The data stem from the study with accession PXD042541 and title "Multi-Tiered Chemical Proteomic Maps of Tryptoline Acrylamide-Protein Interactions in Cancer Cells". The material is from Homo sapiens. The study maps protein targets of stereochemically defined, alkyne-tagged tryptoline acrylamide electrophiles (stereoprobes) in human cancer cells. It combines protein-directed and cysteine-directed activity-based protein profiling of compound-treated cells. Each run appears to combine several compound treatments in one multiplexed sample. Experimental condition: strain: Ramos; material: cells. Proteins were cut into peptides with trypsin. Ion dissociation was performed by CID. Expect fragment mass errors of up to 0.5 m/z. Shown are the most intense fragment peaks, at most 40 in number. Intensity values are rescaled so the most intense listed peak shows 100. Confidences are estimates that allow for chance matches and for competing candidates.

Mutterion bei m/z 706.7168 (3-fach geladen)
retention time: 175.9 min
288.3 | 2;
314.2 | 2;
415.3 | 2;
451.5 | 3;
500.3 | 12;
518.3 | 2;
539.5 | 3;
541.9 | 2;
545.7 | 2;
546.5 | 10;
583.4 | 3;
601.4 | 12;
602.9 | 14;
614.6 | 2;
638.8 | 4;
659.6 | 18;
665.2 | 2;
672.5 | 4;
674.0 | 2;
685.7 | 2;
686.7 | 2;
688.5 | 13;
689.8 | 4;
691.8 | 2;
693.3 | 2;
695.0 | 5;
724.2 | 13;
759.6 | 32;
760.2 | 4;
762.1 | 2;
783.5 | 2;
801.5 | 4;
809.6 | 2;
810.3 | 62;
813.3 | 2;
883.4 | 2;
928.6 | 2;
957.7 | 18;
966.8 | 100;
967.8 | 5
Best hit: [+304.2071]-M[+15.9949]GVEAVIALLEATPDTPA
Chance of being right: 90%
Modified residues: a TMTpro tag on the N-terminus and oxidation on M1
Explained intensity: 79%
Backbone bonds with an ion: 7 of 17
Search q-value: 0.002
Source protein: ATP-dependent 6-phosphofructokinase, platelet type (PFKP, Q01813)
Location: 325-342
Termini: one end was not made by the enzyme
Fragment ions: {"500.3": "y5", "601.4": "y6", "672.5": "y7", "801.5": "y8", "546.5": "b8++", "602.9": "b9++", "659.6": "b10++", "724.2": "b11++", "759.6": "b12++", "810.3": "b13++", "966.8": "b16++", "583.4": "y6-H2O", "957.7": "b16-H2O++"}